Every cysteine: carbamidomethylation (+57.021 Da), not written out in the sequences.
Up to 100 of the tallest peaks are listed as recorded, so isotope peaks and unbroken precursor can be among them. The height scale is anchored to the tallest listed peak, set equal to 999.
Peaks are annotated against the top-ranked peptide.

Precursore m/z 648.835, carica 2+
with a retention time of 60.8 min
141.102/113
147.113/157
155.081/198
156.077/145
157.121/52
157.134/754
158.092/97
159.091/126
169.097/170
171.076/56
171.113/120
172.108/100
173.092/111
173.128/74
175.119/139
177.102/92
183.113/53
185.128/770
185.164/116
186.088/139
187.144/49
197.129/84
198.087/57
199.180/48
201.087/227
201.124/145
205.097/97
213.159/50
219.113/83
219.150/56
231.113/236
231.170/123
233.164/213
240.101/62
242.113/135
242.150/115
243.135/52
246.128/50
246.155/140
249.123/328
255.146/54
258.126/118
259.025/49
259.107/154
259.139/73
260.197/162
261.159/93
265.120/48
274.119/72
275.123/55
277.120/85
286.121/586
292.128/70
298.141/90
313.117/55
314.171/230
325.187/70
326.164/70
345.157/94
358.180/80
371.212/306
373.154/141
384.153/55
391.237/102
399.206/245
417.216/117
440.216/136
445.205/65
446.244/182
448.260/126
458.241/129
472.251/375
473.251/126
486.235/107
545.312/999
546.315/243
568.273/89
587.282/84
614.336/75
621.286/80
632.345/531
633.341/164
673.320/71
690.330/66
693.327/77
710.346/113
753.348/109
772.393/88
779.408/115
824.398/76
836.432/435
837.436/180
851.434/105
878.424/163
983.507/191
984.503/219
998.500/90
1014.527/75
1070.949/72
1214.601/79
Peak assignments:
mz,ion
147.113,y1
157.134,a2
185.128,b2
242.113,internal-SPG
260.197,y2
274.119,internal-GFS-18
286.121,internal-PGM
292.128,internal-GFS
314.171,b3
373.154,internal-SPGM
391.237,y3
399.206,internal-PGMI
448.260,y4
545.312,y5
546.315,y5 13C
614.336,y6-18
632.345,y6
779.408,y7
836.432,y8
837.436,y8 13C
983.507,y9
984.503,y9 13C
Best hit: LAEFGFSPGMIK
Probability correct: 99%
Intensity explained: 43%
Species: Madurella mycetomatis

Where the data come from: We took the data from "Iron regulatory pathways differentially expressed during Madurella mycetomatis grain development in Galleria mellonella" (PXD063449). The sample analysed here came from Madurella mycetomatis. The sample: strain: MM55; material: mycelia; treatment: iron limitation; time: 7 days; medium: iron-deplete yeast nitrogen base with glucose and glutamine, pH 6.5; extract: SDS lysate, FASP tryptic digest. The peptides come from proteins digested with trypsin. The instrument was Q Exactive, and the fragmentation method was HCD.